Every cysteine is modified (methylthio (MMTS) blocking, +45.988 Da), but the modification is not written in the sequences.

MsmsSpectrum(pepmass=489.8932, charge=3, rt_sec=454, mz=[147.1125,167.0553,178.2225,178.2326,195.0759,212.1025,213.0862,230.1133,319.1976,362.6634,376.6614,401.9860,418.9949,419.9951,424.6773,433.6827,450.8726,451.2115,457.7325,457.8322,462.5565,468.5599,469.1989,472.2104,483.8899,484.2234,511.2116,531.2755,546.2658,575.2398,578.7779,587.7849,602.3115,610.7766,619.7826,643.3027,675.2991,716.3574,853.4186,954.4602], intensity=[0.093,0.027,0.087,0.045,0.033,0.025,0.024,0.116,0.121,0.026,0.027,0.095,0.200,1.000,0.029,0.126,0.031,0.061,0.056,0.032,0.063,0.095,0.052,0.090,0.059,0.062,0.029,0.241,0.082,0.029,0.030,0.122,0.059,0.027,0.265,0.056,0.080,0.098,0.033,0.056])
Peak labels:
* 147.1125 = y1
* 319.1976 = y3
* 531.2755 = y5
* 602.3115 = y6
* 716.3574 = y7
* 853.4186 = y8
* 954.4602 = y9
* 546.2658 = y10^2
* 619.7826 = y11^2
* 230.1133 = b2
* 376.6614 = b6^2
* 433.6827 = b7^2
* 469.1989 = b8^2
* 575.2398 = b10^2
* 587.7849 = y11-CH4SO^2
* 610.7766 = y11-H2O^2
* 675.2991 = y12-NH3^2
* 212.1025 = b2-H2O
* 213.0862 = b2-NH3
* 424.6773 = b7-H2O^2
* 468.5599 = precursor-CH4SO^3
* 483.8899 = precursor-H2O^3
* 484.2234 = precursor-NH3^3
Peptide call: TQM(ox)HTHNAPDTAK (very high, 99%)
PTMs: oxidation on M3
Precursor error: +0.4 ppm
Share of listed intensity explained: 49%
Bond coverage: 9 of 12
Organism: Mus musculus
Observed mass: 1466.658 Da

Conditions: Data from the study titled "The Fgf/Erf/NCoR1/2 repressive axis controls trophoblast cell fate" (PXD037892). The sample comes from Mus musculus. Peptides were generated by digestion with trypsin. Ion dissociation was performed by HCD.